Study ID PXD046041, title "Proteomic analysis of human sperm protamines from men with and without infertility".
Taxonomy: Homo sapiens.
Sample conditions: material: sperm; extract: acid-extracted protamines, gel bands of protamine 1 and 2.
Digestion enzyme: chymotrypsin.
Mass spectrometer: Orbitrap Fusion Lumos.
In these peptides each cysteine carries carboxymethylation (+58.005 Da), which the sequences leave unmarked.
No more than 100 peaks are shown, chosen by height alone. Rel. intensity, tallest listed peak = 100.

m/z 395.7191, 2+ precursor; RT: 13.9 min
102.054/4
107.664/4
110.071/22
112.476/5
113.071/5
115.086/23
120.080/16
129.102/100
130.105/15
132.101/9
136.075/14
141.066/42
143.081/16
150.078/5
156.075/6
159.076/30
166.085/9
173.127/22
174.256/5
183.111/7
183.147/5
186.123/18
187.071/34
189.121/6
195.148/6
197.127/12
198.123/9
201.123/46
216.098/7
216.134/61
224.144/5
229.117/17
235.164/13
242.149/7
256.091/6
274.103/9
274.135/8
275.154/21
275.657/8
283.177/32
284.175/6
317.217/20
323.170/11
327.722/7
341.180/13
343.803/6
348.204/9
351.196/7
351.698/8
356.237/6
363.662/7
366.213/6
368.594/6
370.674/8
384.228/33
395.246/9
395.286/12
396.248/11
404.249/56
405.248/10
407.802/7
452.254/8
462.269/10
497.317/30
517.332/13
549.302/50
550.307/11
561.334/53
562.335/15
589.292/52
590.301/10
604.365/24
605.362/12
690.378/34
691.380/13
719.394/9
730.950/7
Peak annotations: 132.101 (y(1)) | 159.076 (a(2)) | 187.071 (b(2)) | 189.121 (y(2)) | 256.091 (b(3)-H2O) | 274.103 (b(3)) | 317.217 (y(3)) | 351.196 (y(7)-H2O(2+)) | 404.249 (y(4)) | 517.332 (y(5)) | 604.365 (y(6)) | 719.394 (y(7))
ID: ADSISKGL
Match confidence: 99%
Modifications: none
Chemical formula: C33H59N9O13
Theoretical neutral mass: 789.4232 Da
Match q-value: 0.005
Protein: A-kinase anchor protein 4 (AKAP4, Q5JQC9)
Observed mass: 789.424 Da
Residues whose order the peaks leave open: none